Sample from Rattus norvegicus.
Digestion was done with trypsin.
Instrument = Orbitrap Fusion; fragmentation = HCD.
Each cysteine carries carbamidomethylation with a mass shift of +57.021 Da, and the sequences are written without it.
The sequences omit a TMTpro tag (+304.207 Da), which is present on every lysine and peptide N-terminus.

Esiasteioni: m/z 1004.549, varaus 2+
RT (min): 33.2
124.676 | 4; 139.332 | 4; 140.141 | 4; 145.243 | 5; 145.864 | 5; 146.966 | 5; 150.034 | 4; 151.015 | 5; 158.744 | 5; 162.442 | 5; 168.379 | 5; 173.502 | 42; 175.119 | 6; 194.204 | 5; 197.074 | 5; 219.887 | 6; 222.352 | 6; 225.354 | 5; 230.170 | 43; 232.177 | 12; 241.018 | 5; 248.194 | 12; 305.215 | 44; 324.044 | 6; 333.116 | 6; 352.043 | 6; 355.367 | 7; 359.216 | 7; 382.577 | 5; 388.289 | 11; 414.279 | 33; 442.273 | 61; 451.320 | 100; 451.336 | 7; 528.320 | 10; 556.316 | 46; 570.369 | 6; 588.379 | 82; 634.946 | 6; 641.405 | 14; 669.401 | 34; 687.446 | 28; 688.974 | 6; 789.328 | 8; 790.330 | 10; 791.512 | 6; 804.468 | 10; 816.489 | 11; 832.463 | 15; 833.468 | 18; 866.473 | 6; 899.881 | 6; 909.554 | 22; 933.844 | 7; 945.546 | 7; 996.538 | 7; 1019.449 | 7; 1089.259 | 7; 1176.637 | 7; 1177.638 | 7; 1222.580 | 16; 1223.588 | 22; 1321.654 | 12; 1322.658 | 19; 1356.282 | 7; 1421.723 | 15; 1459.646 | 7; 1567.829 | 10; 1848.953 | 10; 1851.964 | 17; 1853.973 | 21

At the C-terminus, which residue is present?
Lysine (K).

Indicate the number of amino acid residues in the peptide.
11 amino acid residues.

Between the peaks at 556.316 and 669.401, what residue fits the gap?
The spacing comes out at 113.085. That corresponds to leucine or isoleucine (L/I), residue mass 113.084.

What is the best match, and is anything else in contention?
HNLYTCEVVHK
Confidence: secure

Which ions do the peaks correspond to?
451.320 = y1 | 588.379 = y2 | 687.446 = y3 | 1176.637 = y7 | 442.273 = b1 | 556.316 = b2 | 669.401 = b3 | 832.463 = b4 | 1222.580 = b7 | 1321.654 = b8 | 570.369 = y2-H2O | 414.279 = a1 | 528.320 = a2 | 641.405 = a3 | 804.468 = a4 | 305.215 = intact tag | 1177.638 = y7 isotope | 1223.588 = b7 isotope | 1322.658 = b8 isotope

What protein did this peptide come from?
Ig kappa chain C region, A allele (P01836), residues 81 to 91 (not unique: other genes encoding it, 4).